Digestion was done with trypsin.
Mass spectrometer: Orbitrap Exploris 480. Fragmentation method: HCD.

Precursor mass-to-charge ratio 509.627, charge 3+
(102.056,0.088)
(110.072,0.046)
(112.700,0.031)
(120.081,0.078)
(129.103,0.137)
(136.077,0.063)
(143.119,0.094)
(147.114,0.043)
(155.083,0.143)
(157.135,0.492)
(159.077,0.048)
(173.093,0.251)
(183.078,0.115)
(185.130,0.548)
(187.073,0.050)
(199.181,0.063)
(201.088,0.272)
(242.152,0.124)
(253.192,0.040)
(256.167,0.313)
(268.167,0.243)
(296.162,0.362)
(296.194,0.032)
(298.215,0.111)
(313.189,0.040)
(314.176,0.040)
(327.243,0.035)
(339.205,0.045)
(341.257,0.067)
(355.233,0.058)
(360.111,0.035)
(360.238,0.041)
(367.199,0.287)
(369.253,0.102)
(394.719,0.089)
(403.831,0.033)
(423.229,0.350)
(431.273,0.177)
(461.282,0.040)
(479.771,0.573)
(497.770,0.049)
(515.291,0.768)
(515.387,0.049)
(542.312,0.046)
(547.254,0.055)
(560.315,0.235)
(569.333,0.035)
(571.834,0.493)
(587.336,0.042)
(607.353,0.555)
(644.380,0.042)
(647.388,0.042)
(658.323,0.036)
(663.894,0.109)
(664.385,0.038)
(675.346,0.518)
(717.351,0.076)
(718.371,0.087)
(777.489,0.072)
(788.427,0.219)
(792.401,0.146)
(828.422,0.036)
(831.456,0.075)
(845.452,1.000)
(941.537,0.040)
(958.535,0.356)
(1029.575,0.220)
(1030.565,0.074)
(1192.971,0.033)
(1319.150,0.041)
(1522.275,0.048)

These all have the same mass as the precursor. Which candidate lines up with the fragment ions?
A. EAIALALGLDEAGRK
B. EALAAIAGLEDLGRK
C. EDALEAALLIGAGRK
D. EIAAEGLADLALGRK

The peptide is EAIALALGLDEAGRK (A).

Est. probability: 99%
Fragment matches: a1 102.056, y1-H2O 129.103, y1 147.114, internal-AI-CO 157.135, a2 173.093, b2-H2O 183.078, internal-AI 185.130, b2 201.088, internal-ALG 242.152, internal-AIA 256.167, b3-H2O 296.162, internal-IAL 298.215, b3 314.176, y3 360.238, b4-H2O 367.199, internal-AIAL 369.253, y7²⁺ 394.719, y8²⁺ 423.229, y4 431.273, y9²⁺ 479.771, y10²⁺ 515.291, y5-H2O 542.312, y5 560.315, b6 569.333, y11²⁺ 571.834, y12²⁺ 607.353, y6-NH3 658.323, y13²⁺ 663.894, y6 675.346, y7 788.427, y8-NH3 828.422, y8 845.452, y9 958.535, y10 1029.575